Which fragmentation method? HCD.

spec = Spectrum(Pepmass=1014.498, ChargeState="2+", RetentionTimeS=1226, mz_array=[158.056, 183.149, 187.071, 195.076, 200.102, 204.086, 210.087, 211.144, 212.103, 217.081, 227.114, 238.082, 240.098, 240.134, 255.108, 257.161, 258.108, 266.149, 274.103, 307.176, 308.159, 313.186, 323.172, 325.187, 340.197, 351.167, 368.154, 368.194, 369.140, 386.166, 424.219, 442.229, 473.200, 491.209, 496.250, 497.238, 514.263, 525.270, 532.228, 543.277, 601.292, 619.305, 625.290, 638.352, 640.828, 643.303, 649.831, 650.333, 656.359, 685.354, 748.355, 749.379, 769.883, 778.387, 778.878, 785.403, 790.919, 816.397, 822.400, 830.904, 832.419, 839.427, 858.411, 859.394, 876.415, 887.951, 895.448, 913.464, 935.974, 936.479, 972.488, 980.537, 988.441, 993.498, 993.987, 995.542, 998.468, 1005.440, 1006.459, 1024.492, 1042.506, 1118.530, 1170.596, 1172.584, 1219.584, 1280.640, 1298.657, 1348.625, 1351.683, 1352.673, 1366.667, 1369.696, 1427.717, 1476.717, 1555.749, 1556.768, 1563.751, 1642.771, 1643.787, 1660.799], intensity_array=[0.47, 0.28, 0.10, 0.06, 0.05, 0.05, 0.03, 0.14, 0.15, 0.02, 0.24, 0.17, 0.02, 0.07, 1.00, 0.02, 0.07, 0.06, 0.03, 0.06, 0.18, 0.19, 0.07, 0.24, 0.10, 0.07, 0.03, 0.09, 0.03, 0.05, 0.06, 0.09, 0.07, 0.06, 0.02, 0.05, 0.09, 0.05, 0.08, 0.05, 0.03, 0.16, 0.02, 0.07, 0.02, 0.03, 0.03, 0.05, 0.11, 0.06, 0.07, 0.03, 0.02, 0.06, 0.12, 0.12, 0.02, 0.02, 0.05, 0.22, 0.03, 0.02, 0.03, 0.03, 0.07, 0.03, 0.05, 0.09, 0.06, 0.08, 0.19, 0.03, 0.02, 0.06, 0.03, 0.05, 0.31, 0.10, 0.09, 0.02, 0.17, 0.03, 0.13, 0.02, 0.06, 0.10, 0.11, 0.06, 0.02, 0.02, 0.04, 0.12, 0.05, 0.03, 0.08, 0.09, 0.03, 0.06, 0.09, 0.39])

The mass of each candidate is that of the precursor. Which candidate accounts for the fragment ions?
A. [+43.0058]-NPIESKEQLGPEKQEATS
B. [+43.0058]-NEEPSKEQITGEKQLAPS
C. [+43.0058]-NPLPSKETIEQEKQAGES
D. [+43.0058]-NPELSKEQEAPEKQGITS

C, that is, [+43.0058]-NPLPSKETIEQEKQAGES.

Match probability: 0.99
Marked peaks:
491.21: y5
619.31: y6
748.36: y7
876.42: y8
1005.44: y9
1118.53: y10
1219.58: y11
1348.63: y12
1476.72: y13
1563.75: y14
1660.80: y15
830.90: y15^2
935.97: y17^2
158.06: b1
255.11: b2
368.19: b3
1280.64: b11
640.83: b11^2
217.08: y2-H2O
274.10: y3-H2O
473.20: y5-H2O
601.29: y6-H2O
1643.79: y15-NH3
822.40: y15-NH3^2
238.08: b2-NH3
351.17: b3-NH3
227.11: a2
340.20: a3
183.15: PL-CO internal
187.07: GE internal
200.10: QA internal
211.14: PL internal
240.10: EQ-H2O internal
257.16: KQ internal
258.11: EQ internal
313.19: PSK internal
386.17: QAGE internal
442.23: PSKE internal
514.26: QEKQ internal
543.28: PSKET internal
656.36: PSKETI internal
936.48: y17^2 13C